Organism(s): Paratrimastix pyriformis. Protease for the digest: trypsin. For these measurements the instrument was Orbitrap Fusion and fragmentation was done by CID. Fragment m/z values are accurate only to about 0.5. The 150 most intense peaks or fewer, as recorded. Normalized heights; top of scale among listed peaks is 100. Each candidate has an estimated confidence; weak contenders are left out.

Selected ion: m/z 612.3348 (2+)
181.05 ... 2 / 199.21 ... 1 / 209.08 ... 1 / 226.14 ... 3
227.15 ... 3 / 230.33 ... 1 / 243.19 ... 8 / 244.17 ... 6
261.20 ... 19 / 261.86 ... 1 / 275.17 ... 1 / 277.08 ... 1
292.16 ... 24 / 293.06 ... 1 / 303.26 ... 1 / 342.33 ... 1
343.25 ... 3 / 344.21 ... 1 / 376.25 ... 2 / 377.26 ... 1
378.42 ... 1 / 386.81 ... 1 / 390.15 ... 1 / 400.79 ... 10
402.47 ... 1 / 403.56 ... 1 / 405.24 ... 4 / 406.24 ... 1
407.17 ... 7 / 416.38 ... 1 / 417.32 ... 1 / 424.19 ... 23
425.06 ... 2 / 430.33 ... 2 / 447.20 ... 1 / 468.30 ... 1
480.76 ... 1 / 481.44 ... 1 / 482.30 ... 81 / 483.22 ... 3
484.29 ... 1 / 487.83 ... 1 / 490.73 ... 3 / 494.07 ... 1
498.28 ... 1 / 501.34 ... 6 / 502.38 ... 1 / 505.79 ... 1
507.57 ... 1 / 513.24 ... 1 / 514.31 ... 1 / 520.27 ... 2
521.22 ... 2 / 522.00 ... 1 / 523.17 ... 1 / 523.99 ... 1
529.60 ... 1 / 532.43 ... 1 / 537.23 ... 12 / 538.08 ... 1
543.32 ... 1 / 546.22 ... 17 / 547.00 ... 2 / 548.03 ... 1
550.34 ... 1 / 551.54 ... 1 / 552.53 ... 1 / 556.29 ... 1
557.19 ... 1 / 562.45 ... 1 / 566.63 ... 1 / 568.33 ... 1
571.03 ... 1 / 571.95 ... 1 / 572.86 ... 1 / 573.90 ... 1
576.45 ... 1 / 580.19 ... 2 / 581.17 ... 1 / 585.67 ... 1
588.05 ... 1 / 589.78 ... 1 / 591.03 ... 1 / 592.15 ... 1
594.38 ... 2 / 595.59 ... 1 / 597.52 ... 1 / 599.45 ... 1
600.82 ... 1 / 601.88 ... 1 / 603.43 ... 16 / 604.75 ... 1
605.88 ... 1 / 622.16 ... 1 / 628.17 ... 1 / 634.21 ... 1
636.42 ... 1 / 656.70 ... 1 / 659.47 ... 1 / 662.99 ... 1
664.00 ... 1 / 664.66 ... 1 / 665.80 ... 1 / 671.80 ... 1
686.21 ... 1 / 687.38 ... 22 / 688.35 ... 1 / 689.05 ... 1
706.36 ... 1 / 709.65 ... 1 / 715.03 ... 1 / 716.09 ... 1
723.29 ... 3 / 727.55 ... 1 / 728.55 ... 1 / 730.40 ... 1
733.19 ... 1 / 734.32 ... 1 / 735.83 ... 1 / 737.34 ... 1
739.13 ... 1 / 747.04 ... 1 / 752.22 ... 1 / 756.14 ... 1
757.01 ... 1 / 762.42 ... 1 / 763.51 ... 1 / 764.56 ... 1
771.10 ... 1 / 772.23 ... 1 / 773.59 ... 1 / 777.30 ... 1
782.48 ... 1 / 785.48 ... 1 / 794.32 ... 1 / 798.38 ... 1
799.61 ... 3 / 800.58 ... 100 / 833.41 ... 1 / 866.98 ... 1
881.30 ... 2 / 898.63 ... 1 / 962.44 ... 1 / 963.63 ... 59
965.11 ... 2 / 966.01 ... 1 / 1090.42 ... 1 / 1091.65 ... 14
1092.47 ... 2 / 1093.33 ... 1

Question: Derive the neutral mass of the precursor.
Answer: It comes to 1222.655 Da, via (m/z − 1.00728) × 2.

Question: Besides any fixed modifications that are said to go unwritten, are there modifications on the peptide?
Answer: Yes, it bears a TMT 6/10/11-plex tag on the N-terminus.

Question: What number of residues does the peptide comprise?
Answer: The peptide has 8 residues.

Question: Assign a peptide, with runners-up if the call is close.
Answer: [TMT6plex]-ISAWLYQN
Chance of being right: 99%

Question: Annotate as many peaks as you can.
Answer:
y2: 261.20
y3: 424.19
y4: 537.23
y5: 723.29
y7: 881.30
b1: 343.25
b3: 501.34
b4: 687.38
b5: 800.58
b6: 963.63
b7: 1091.65
y2-H2O: 243.19
y3-NH3: 407.17
y4-NH3: 520.27
prec-H2O++: 603.43
y3 isotope: 425.06
b3 isotope: 502.38
y4 isotope: 538.08
b4 isotope: 688.35
b7 isotope: 1092.47

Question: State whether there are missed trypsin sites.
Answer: No site was missed.

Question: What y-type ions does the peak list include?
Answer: y2, y3, y4, y5 and y7.

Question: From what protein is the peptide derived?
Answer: Clathrin heavy chain (PAPYR_10260, A0ABQ8U846), residues 1522 to 1529.

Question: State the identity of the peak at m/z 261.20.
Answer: m/z: 261.20 | Ion: y2 | Description: the last 2 residues (QN), charge 1+